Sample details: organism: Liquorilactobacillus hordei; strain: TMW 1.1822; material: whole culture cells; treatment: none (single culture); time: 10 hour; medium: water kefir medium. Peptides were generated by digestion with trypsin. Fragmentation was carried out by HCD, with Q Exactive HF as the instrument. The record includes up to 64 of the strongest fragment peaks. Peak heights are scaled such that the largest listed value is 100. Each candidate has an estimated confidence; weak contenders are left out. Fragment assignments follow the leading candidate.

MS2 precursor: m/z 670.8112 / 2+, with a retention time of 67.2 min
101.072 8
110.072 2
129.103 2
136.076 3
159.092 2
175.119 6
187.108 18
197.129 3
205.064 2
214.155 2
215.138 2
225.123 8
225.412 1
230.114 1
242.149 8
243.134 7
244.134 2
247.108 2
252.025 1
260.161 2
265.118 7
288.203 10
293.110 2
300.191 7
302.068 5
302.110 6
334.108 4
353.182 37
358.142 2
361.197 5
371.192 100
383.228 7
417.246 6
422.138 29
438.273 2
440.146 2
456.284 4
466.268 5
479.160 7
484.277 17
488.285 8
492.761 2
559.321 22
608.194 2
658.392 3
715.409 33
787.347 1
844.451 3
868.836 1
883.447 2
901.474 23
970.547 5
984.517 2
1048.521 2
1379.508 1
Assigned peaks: 175.119: y1 +R; 288.203: y2 +I; 417.246: y3 +E; 488.285: y4 +A; 559.321: y5 +A; 658.392: y6 +V; 715.409: y7 +G; 844.451: y8 +E; 901.474: y9 +G; 1048.521: y10 +M[Oxidation]; 293.110: b2 +EY; 440.146: b3 +M[Oxidation]; 984.517: y10-CH4SO; 422.138: b3-H2O; 479.160: b4-H2O; 265.118: a2; 242.149: int. VAA; 334.108: int. M[Oxidation]GE; 371.192: int. VAAE; 136.076: Imm-Y
Leading candidate: EYM[Oxidation]GEGVAAEIR, 99%
Modifications: oxidation on M3 | Formula: C56H89N15O21S | Calculated monoisotopic mass: 1339.6078 Da | Bond coverage: 10 of 11 | Source protein: Glutamyl-tRNA(Gln) amidotransferase subunit A (gatA, A0A3Q8C8M1) | Taxon: Liquorilactobacillus hordei | Precursor neutral mass: 1339.608 Da